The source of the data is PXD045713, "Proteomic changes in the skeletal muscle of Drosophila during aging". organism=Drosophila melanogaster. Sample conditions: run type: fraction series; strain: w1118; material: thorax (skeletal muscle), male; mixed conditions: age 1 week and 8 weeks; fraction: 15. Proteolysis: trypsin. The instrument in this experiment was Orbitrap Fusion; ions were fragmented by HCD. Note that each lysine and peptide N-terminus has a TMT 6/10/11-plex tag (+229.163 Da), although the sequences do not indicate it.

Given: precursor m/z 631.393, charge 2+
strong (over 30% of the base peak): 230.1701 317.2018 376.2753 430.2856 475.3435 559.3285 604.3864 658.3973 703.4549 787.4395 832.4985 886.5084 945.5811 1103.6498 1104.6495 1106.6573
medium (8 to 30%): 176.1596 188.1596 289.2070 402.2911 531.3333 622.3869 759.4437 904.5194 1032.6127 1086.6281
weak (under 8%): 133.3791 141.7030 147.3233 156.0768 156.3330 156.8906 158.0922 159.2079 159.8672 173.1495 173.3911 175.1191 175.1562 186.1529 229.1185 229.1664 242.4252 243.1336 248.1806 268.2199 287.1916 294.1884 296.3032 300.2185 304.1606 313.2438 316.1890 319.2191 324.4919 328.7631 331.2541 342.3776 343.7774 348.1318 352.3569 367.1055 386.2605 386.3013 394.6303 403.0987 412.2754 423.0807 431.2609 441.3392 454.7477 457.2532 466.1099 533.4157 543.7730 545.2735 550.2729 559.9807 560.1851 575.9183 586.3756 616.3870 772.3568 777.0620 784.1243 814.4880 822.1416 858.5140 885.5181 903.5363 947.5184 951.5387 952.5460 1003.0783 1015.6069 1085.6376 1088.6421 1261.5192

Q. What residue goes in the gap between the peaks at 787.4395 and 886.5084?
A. The separation is 99.0689, consistent with valine (V) at residue mass 99.0684.

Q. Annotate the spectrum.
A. 230.1701 tag ion, 559.3285 b3, 787.4395 b5, 376.2753 y1, 317.2018 b1, 658.3973 b4, 475.3435 y2, 604.3864 y3, 703.4549 y4, 886.5084 b6, 832.4985 y5, 945.5811 y6, 430.2856 b2, 531.3333 a3, 622.3869 prec-H2O^2+, 402.2911 a2, 289.2070 a1, 759.4437 a5, 586.3756 y3-H2O, 858.5140 a6, 243.1336 internal-LE, 412.2754 b2-H2O, 814.4880 y5-H2O, 229.1185 internal-EV

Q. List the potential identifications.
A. SLEVEVK - 0.99